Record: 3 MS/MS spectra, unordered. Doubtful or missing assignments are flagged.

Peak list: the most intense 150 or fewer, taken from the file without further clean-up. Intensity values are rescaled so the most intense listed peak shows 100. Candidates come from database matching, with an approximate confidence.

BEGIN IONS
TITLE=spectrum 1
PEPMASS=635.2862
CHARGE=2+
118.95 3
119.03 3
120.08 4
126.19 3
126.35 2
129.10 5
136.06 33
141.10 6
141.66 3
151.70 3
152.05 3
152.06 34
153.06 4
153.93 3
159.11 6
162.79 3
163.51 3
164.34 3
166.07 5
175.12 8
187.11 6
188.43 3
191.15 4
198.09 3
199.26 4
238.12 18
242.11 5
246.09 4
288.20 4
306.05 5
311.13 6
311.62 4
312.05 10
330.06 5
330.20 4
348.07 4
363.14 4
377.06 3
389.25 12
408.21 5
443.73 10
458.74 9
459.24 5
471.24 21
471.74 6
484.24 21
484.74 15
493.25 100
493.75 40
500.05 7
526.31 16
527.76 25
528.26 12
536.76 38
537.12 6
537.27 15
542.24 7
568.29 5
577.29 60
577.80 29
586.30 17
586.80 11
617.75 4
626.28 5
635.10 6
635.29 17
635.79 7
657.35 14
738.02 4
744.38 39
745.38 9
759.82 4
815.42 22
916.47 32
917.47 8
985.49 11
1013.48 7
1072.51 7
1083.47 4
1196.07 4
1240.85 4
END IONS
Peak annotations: y1 at 175.12 | y2 at 288.20 | y3 at 389.25 | y4 at 526.31 | y5 at 657.35 | y6 at 744.38 | y7 at 815.42 | y7(2+) at 408.21 | y8 at 916.47 | y8(2+) at 458.74 | y9 at 1083.47 | y9(2+) at 542.24 | b2 at 187.11 | y9-98 at 985.49 | y9-98(2+) at 493.25 | y10-98 at 1072.51 | y10-98(2+) at 536.76 | a2 at 159.11 | precursor-98(2+) at 586.30 | precursor-18(2+) at 626.28 | precursor(2+) at 635.29 | y8(2+)+i at 459.24 | y9-98(2+)+i at 493.75 | y10-98(2+)+i at 537.27 | precursor-98(2+)+i at 586.80 | precursor(2+)+i at 635.79 | y6+i at 745.38 | y8+i at 917.47
Sequences that fit:
1. VSS(ph)TASMHTLR, probability 0.99

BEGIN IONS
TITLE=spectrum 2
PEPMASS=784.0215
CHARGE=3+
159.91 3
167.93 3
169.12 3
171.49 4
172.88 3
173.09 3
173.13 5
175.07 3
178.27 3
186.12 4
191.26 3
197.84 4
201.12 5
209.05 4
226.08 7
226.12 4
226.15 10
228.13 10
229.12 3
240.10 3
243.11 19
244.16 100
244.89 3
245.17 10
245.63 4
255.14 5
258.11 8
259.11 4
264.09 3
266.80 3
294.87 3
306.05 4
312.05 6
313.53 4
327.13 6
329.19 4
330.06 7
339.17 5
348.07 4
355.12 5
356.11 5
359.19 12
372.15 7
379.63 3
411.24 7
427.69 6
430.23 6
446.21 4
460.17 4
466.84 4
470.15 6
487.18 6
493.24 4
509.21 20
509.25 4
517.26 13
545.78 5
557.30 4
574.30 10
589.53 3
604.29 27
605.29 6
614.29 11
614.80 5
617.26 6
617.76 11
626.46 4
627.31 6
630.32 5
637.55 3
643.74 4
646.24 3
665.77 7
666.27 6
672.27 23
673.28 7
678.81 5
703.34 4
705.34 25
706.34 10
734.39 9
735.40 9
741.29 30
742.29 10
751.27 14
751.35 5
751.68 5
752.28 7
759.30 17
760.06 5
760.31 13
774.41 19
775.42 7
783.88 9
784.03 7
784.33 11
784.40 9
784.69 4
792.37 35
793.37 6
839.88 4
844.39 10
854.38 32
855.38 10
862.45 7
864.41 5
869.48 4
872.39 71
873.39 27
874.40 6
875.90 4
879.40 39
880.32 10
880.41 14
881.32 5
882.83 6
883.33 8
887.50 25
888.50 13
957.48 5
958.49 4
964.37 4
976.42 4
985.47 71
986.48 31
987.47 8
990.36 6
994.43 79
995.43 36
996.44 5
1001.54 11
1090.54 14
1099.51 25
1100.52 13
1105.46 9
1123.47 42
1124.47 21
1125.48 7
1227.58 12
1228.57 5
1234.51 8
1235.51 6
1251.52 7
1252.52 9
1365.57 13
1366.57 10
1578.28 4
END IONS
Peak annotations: y2 at 244.16 | y3 at 359.19 | y4 at 430.23 | y5 at 517.26 | y6 at 604.29 | y7 at 705.34 | y8 at 792.37 | y9 at 879.40 | y10 at 994.43 | y11 at 1123.47 | y12 at 1251.52 | y13 at 1365.57 | y16(2+) at 839.88 | b2 at 186.12 | b5 at 509.21 | b6 at 672.27 | b7 at 759.30 | b8 at 872.39 | b9 at 985.47 | b9(2+) at 493.24 | b10 at 1099.51 | b11 at 1227.58 | b11(2+) at 614.29 | b12(2+) at 678.81 | y2-18 at 226.15 | y10-18 at 976.42 | y11-18 at 1105.46 | y12-17 at 1234.51 | y12-18(2+) at 617.26 | b3-98 at 255.14 | b5-98 at 411.24 | b6-98 at 574.30 | b7-18 at 741.29 | b8-98 at 774.41 | b8-18 at 854.38 | b8-18(2+) at 427.69 | b9-98 at 887.50 | b10-98 at 1001.54 | a8 at 844.39 | a9 at 957.48 | precursor(3+) at 784.03 | internal SL-28 at 173.13 | internal SS at 175.07 | internal SL at 201.12 | internal LN at 228.13 | internal QE-18 at 240.10 | internal NQ at 243.11 | internal QE at 258.11 | internal NQE at 372.15 | internal QEDS at 460.17 | internal NQED at 487.18 | y2+i at 245.17 | y6+i at 605.29 | b11(2+)+i at 614.80 | b6+i at 673.28 | y7+i at 706.34 | b7-18+i at 742.29 | b7+i at 760.31 | b8-98+i at 775.42 | y8+i at 793.37 | b8-18+i at 855.38 | b8+i at 873.39 | b8+2i at 874.40 | y9+i at 880.41 | b9-98+i at 888.50 | a9+i at 958.49 | b9+i at 986.48 | b9+2i at 987.47 | y10+i at 995.43 | y10+2i at 996.44 | b10+i at 1100.52 | y11+i at 1124.47 | y11+2i at 1125.48 | b11+i at 1228.57 | y12-17+i at 1235.51 | y12+i at 1252.52 | y13+i at 1366.57
Sequences that fit:
1. KGS(ph)GVYSLLNQEDSSTSSADPK, probability 0.99

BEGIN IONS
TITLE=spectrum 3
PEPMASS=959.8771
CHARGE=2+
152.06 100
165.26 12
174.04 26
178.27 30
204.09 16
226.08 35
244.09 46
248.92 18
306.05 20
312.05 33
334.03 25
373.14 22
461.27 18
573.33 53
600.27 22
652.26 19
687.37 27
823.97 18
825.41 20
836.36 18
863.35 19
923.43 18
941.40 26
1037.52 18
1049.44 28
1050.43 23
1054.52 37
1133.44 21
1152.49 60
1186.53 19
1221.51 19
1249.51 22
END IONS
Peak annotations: no assignments
Sequences that fit: unknown

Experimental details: Species listed for the study: Saccharomyces cerevisiae and Homo sapiens. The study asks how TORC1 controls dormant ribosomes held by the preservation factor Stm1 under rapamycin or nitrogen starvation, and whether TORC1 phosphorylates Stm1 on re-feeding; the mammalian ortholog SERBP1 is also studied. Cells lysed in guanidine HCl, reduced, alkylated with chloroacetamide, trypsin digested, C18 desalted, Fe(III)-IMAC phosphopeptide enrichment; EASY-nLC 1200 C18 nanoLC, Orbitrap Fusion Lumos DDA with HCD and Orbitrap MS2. MS used: Orbitrap Fusion Lumos.